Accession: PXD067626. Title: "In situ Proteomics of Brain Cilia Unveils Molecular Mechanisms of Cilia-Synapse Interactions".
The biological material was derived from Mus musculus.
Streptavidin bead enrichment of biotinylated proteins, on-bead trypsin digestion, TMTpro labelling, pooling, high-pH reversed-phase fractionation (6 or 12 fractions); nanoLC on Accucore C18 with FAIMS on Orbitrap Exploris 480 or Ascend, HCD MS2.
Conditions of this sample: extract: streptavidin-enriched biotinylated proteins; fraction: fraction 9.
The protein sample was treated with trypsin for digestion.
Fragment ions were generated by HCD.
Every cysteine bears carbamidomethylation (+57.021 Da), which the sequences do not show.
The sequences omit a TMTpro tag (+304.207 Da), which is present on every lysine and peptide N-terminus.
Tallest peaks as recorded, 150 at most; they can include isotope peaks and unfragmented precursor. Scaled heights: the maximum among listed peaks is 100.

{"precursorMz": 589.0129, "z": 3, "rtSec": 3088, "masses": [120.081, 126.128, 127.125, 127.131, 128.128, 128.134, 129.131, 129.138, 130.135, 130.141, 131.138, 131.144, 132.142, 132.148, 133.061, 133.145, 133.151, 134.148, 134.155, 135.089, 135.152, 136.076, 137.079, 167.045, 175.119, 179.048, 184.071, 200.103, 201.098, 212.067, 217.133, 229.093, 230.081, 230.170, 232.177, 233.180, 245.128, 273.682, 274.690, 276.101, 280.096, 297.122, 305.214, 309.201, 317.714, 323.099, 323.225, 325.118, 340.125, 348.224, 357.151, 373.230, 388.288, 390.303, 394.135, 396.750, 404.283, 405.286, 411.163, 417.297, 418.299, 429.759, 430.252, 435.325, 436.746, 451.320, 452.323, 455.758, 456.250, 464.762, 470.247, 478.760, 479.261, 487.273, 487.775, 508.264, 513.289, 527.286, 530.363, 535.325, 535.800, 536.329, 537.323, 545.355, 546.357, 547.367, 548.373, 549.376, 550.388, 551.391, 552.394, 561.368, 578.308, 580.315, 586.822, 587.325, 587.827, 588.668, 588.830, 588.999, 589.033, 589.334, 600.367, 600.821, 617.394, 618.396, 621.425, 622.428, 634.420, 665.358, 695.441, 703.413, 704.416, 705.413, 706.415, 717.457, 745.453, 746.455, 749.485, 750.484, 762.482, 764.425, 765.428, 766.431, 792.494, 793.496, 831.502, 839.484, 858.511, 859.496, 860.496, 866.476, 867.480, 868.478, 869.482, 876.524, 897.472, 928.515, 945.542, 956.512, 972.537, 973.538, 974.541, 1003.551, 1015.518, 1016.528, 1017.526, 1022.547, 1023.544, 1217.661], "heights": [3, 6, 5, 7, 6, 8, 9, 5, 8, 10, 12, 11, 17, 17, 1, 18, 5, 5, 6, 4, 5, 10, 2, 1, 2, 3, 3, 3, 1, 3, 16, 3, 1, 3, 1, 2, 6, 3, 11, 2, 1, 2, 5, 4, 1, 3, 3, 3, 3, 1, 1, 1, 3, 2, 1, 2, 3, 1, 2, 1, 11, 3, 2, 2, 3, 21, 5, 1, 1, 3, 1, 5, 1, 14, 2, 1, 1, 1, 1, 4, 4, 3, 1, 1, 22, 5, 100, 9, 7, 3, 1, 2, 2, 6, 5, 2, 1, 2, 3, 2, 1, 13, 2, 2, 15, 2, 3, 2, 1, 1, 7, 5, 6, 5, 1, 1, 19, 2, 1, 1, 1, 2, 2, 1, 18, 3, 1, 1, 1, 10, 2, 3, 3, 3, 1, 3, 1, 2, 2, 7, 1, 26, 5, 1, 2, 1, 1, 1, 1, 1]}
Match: LQAQNNPFPK
Assignment confidence: 99%
Modifications: only the fixed ones | Molecular formula: C68[13C]14H131N17[15N]4O21 | Theoretical neutral mass: 1764.0179 Da | Protein: Mitochondrial glutathione transporter SLC25A40 (Slc25a40, Q8BGP6)
Ions assigned: 120.081 Imm-F, 126.128 tag reporter, 127.125 tag reporter, 127.131 tag reporter, 128.128 tag reporter, 128.134 tag reporter, 129.131 tag reporter, 129.138 tag reporter, 130.135 tag reporter, 130.141 tag reporter, 131.138 tag reporter, 131.144 tag reporter, 132.142 tag reporter, 132.148 tag reporter, 133.145 tag reporter, 133.151 tag reporter, 134.148 tag reporter, 134.155 tag reporter, 135.152 tag reporter, 200.103 int. QA, 201.098 int. NN-CO, 217.133 int. PF-CO, 229.093 int. NN, 245.128 int. PF, 274.690 y_2++, 305.214 intact tag, 348.224 y_3++, 357.151 int. QNN, 390.303 a_1, 396.750 y_4++, 418.299 b_1, 451.320 y_1, 452.323 y_1 M+1, 530.363 y_2-H2O, 546.357 b_2, 548.373 y_2, 549.376 y_2 M+1, 600.367 b_3-NH3, 617.394 b_3, 618.396 b_3 M+1, 695.441 y_3, 717.457 a_4, 745.453 b_4, 746.455 b_4 M+1, 792.494 y_4, 793.496 y_4 M+1, 831.502 a_5, 859.496 b_5, 860.496 b_5 M+1, 945.542 a_6, 956.512 b_6-NH3, 973.538 b_6, 974.541 b_6 M+1, 1003.551 y_6-NH3, 1217.661 b_8